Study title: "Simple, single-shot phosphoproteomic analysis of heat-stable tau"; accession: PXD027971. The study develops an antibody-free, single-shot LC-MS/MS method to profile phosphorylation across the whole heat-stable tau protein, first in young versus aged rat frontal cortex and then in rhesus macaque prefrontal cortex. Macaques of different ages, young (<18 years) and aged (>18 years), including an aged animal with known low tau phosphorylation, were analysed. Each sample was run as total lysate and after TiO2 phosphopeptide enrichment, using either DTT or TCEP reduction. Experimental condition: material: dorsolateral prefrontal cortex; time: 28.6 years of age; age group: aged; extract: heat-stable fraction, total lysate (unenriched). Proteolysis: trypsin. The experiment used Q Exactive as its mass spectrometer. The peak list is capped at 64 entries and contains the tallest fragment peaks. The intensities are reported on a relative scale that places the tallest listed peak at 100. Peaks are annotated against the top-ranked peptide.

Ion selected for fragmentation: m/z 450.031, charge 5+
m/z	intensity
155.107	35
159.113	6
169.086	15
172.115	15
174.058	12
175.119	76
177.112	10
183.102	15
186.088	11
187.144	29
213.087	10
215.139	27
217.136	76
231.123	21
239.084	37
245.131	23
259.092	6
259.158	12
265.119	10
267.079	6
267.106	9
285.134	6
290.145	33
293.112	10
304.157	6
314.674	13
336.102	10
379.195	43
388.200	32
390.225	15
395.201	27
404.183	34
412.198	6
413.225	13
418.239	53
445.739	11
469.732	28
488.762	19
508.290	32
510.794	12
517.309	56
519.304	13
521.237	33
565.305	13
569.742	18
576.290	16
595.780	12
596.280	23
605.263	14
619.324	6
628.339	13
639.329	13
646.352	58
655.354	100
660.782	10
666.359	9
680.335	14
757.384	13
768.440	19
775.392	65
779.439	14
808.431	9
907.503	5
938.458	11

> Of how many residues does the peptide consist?
19 residues.

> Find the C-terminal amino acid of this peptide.
Arginine, symbol R.

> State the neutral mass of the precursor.
That works out to 2245.119 Da: (m/z − 1.00728) × 5.

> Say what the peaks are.
y1 = 175.119; internal AN = 186.088; a2 = 187.144; b2 = 215.139; internal CY-CO = 239.084; internal EE = 259.092; y4++ = 259.158; internal YE-CO = 265.119; internal CY = 267.079; internal HE = 267.106; y2 = 290.145; internal YE = 293.112; y5-H2O++ = 314.674; y6-H2O++ = 379.195; y6++ = 388.200; b7++ = 390.225; internal KHE = 395.201; y3 = 418.239; y7++ = 469.732; internal IKHE = 508.290; b9++ = 510.794; y4 = 517.309; y8++ = 521.237; y9-NH3++ = 569.742; y10-NH3++ = 605.263; y5-H2O = 628.339; y5 = 646.352; y6-H2O = 757.384; y6 = 775.392; b7 = 779.439; y7 = 938.458

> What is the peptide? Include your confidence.
  LTGIKHELQANCYEEVKDR | 99%

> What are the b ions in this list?
b2, b7 and b9.

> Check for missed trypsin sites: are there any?
2 left uncut: after K5 and K17.